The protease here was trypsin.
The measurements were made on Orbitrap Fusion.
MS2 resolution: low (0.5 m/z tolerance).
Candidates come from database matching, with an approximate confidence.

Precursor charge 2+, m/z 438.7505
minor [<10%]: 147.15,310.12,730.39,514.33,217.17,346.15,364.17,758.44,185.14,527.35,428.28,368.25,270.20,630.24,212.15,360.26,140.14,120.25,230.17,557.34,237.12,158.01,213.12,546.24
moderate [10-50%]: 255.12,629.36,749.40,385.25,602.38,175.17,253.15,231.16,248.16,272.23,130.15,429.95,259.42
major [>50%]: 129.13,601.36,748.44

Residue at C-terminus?
Arginine, written R.

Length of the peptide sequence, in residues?
Length: 7 residues.

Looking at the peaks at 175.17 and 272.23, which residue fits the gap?
The step is 97.06; proline (P) has residue mass 97.05 and matches it.

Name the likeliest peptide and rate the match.
KFSELPR (prob. 99%)

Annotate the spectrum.
mz,ion
120.25,imm(F)
175.17,y1
248.16,a2
272.23,y2
346.15,b3-NH3
368.25,y3-NH3
385.25,y3
429.95,precursor-H2O++
514.33,y4
601.36,y5
602.38,y5 isotope
730.39,y6-H2O
748.44,y6
749.40,y6 isotope

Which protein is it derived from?
Lipase LipH (MSMEI_2983, I7G175), residues 37 to 43; the same sequence is also encoded elsewhere (other genes: 1).